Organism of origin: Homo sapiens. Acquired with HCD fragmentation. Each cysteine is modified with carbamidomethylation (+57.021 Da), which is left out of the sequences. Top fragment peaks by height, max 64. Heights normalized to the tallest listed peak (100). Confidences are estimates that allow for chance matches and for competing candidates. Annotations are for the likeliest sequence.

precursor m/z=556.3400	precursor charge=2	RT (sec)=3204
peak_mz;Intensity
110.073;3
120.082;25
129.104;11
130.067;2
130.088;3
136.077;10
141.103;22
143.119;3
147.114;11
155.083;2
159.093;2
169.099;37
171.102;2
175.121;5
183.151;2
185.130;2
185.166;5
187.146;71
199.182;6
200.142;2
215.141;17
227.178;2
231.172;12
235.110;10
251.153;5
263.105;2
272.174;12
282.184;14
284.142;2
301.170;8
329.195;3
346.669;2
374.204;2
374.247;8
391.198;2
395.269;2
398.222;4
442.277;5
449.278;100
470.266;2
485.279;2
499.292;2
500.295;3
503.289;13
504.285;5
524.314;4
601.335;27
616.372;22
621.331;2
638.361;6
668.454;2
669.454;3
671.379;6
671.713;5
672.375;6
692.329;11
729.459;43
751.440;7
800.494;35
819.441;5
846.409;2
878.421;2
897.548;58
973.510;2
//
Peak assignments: y(8)(2+) 449.278, a(2) 187.146, y(8) 897.548, y(6) 729.459, int(PA) 169.099, y(7) 800.494, y(5) 616.372, int(PA-28) 141.103, b(2) 215.141, int(LPA) 282.184, y(4) 503.289, y(1) 147.114, y(1)-18 129.104, y(3) 374.247, int(PALLEN) 638.361, int(LL-28) 199.182, int(PALLE) 524.314, y(1)-17 130.088, int(LL) 227.178, y(4)-18 485.279, int(LLEN) 470.266, int(AL) 185.130, int(LPAL) 395.269
Hits:
- TLPALLENLK (confidence 0.90)
Elemental formula: C51H90N12O15
Theoretical neutral mass: 1110.6649 Da
Matched intensity: 69%
Backbone bonds with an ion: 7 of 9
Observed mass: 1110.665 Da
Stretches of unproven order: T1-L2, N8-L9